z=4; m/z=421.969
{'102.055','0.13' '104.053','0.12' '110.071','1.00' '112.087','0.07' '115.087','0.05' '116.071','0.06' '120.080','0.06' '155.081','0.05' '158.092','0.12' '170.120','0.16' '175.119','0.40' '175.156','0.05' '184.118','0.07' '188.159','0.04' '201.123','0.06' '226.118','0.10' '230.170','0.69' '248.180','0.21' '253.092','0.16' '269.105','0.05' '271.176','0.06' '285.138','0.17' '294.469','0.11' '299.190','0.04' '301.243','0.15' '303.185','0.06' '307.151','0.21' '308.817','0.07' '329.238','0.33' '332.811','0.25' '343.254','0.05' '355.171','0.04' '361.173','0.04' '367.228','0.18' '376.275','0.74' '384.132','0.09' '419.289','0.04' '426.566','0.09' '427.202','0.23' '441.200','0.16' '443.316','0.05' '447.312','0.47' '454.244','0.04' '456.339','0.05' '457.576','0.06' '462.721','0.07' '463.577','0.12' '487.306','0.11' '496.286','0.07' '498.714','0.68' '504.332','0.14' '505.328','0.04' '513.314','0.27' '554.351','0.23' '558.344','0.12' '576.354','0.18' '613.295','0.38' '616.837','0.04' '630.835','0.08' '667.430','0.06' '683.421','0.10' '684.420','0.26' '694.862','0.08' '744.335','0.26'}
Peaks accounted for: immonium E at 102.055; immonium M at 104.053; immonium H at 110.071; b1++ at 184.118; tag ion at 230.170; internal-HD at 253.092; internal-MH at 269.105; b5+++ at 294.469; b3++ at 307.151; b6+++ at 332.811; b1+ at 367.228; y1+ at 376.275; internal-DMH at 384.132; b5++ at 441.200; y2+ at 447.312; b6++ at 498.714; y3-H2O+ at 558.344; y3+ at 576.354; b3+ at 613.295; b4+ at 744.335
First choice: [TMT6plex]-HMDMHDLEAK[TMT6plex]
ID confidence: confident, 99%
Runners-up: -
Chemical formula: C66[13C]8H119N17[15N]2O21S2
Intensity explained: 56%
Bond coverage: 8 of 9
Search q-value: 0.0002
Stretches of unproven order: M2-D3

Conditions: The sample under study is from Gallus gallus. Recorded for this sample: strain: specific-pathogen-free chicken; material: bursa of Fabricius; fraction: 5. The sample was digested using trypsin. Acquired on Q Exactive Plus with HCD.